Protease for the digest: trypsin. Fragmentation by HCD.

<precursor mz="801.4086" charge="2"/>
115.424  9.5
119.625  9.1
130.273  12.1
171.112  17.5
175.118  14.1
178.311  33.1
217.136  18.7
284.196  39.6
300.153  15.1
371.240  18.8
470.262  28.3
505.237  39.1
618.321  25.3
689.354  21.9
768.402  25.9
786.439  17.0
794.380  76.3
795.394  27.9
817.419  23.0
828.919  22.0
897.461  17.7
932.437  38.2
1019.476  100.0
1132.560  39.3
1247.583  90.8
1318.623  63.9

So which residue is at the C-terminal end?
Arginine, i.e. R.

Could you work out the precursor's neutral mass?
1600.803 Da, i.e. (m/z − 1.00728) × 2.

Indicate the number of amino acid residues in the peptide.
15 residues long.

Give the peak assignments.
171.112 [b2]; 175.118 [y1]; 284.196 [b3]; 300.153 [int. IAD]; 470.262 [b5]; 505.237 [y4]; 618.321 [y5]; 689.354 [y6]; 817.419 [y7]; 932.437 [y8]; 1019.476 [y9]; 1132.560 [y10]; 1247.583 [y11]; 1318.623 [y12]

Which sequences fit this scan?
VAIADLSDQALENSR (confident, 99%)

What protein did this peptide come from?
3-hydroxyacyl-CoA dehydrogenase (Rt10032_c14g5297, A0A511KLM9, Rhodotorula toruloides), residues 55 to 69; the same sequence is also encoded elsewhere (other genes: 1).

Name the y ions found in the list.
y1, y4, y5, y6, y7, y8, y9, y10, y11 and y12.

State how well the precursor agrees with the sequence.
With a calculated m/z of 801.4101, the error comes to -1.9 ppm.